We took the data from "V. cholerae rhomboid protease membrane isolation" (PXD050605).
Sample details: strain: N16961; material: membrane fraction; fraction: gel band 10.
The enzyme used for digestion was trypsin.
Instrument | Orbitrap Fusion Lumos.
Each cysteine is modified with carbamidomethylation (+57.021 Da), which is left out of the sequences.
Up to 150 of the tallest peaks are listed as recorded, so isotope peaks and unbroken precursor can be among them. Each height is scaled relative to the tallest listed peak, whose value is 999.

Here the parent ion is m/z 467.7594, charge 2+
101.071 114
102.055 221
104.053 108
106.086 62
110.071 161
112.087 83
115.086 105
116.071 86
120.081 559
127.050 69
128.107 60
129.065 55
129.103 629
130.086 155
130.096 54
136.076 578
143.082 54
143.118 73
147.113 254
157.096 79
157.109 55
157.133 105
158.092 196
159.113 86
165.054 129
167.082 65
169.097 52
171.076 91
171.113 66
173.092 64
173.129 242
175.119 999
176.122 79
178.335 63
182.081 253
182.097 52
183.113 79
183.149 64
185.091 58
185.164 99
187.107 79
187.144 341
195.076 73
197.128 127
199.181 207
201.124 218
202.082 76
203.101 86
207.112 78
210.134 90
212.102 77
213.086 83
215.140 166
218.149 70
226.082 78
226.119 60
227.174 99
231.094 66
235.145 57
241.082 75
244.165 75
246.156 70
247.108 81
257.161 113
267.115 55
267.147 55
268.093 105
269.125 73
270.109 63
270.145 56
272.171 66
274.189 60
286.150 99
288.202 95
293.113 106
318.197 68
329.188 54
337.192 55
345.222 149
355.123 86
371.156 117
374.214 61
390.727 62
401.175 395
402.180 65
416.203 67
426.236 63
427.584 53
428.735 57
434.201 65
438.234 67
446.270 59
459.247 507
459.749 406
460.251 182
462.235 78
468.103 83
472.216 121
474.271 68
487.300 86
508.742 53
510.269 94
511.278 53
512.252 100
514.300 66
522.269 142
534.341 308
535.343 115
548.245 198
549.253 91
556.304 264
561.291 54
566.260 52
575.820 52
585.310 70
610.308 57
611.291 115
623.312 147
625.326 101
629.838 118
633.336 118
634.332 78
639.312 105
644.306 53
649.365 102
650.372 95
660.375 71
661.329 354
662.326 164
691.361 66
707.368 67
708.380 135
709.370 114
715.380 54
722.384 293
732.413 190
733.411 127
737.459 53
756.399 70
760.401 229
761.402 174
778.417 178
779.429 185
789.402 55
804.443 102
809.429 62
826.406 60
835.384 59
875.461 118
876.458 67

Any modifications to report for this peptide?
No, none to report.

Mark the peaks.
y1 +R: 175.119
y2 +V: 274.189
y4 +FL: 534.341
y5 +D: 649.365
y6 +E: 778.417
b2 +RE: 286.150
b3 +D: 401.175
b4 +F: 548.245
b5 +L: 661.329
b6 +V: 760.401
y1-H2O: 157.109
y1-NH3: 158.092
y2-NH3: 257.161
b2-NH3: 269.125
b5-NH3: 644.306
a5: 633.336
precursor-NH3 2+: 459.247
imm. E: 102.055
imm. R-NH3: 112.087
imm. F: 120.081
y1 M+1: 176.122
b3 M+1: 402.180
precursor-NH3 2+ M+1: 459.749
precursor-NH3 2+ M+2: 460.251
y4 M+1: 535.343
b4 M+1: 549.253
b6 M+1: 761.402

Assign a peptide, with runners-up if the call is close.
1) REDFLVR, confident, 99%

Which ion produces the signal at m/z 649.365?
Ion: y5. m/z: 649.365. Corresponds to the last 5 residues (DFLVR), charge 1+.